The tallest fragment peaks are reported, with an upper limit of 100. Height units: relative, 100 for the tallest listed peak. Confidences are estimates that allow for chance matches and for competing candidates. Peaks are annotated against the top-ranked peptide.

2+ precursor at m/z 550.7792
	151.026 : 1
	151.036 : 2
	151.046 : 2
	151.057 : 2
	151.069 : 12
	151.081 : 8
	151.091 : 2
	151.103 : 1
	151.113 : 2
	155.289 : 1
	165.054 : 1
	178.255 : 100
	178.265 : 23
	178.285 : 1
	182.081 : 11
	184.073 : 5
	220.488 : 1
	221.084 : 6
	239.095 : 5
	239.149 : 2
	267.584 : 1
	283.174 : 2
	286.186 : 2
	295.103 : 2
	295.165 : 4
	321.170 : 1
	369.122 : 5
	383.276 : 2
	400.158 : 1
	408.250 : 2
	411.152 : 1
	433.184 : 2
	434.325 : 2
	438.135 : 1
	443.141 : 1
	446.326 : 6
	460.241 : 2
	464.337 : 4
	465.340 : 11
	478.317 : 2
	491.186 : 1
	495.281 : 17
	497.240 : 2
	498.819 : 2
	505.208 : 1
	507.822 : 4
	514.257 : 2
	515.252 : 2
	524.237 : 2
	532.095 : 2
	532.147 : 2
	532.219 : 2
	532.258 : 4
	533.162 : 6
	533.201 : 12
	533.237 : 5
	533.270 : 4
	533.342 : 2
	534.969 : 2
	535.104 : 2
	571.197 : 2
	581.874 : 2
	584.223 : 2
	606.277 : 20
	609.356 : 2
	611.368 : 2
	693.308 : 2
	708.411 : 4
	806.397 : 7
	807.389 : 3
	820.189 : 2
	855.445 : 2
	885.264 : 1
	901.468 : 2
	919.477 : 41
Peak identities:
y1	182.081
y2	295.165
y3	408.250
y4	495.281
b5	606.277
b6	693.308
b7	806.397
b8	919.477
b8-H2O	901.468
Possible sequences:
* LVDDYSLLY, probability 98%
Calculated monoisotopic mass: 1099.5437 Da
Backbone bonds with an ion: 4 of 8
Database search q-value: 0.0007
Source protein: Proline-serine-threonine phosphatase-interacting protein 2 (PSTPIP2, Q9H939)
Order taken from the database: L1-Y5

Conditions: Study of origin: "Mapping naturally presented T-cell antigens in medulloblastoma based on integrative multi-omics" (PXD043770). Material from Homo sapiens was analysed. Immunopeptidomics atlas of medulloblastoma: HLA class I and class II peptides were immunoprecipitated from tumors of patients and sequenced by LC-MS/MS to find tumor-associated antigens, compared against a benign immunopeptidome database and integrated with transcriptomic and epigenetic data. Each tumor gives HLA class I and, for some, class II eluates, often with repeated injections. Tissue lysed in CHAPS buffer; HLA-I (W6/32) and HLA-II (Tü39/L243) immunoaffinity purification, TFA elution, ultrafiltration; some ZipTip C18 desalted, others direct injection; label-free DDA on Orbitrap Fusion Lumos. The sample: material: brain tumor tissue; clinical group: medulloblastoma; extract: HLA class I immunoprecipitation (W6/32). Digestion protocol: none (no protease). Acquired on Orbitrap Fusion Lumos with CID.